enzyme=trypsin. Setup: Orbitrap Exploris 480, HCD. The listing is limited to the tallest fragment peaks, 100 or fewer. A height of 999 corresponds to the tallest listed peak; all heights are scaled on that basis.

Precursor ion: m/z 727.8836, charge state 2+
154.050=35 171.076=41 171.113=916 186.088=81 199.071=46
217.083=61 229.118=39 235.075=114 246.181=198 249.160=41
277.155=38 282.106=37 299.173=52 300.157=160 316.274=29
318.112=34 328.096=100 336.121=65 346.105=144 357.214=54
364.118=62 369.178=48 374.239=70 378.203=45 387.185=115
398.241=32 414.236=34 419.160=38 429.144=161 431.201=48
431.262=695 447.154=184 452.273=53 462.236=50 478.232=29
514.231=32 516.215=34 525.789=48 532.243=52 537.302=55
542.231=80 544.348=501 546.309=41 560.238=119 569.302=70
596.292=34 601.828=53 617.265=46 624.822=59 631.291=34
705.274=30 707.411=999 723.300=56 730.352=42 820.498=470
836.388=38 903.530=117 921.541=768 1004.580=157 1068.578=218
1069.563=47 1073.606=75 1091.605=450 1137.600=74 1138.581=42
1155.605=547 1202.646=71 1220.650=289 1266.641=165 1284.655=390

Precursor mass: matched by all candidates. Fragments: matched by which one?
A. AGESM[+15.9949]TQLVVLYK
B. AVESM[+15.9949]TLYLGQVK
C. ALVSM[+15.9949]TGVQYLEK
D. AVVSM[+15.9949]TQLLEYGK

AVESM[+15.9949]TLYLGQVK (B).

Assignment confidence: very strong
Interpreted peaks: 171.113 -> b(2) | 186.088 -> internal-GQ | 199.071 -> internal-ES-H2O | 217.083 -> internal-ES | 229.118 -> internal-VE | 235.075 -> internal-SM[+15.9949] | 246.181 -> y(2) | 249.160 -> internal-LY-CO | 277.155 -> internal-LY | 299.173 -> internal-LGQ | 300.157 -> b(3) | 318.112 -> internal-SM[+15.9949]T-H2O | 336.121 -> internal-SM[+15.9949]T | 346.105 -> internal-ESM[+15.9949]-H2O | 357.214 -> y(3)-NH3 | 364.118 -> internal-ESM[+15.9949] | 369.178 -> b(4)-H2O | 374.239 -> y(3) | 378.203 -> internal-TLY | 387.185 -> b(4) | 398.241 -> internal-LGQV | 414.236 -> y(4)-NH3 | 431.262 -> y(4) | 452.273 -> y(8)-H2O++ | 462.236 -> internal-YLGQ | 516.215 -> b(5)-H2O | 525.789 -> y(9)-H2O++ | 544.348 -> y(5) | 569.302 -> y(10)-H2O++ | 617.265 -> b(6)-H2O | 707.411 -> y(6) | 730.352 -> b(7)-H2O | 820.498 -> y(7) | 903.530 -> y(8)-H2O | 921.541 -> y(8) | 1004.580 -> y(9)-CH4SO | 1068.578 -> y(9) | 1091.605 -> y(10)-CH4SO | 1137.600 -> y(10)-H2O | 1138.581 -> y(10)-NH3 | 1155.605 -> y(10) | 1220.650 -> y(11)-CH4SO | 1266.641 -> y(11)-H2O | 1284.655 -> y(11)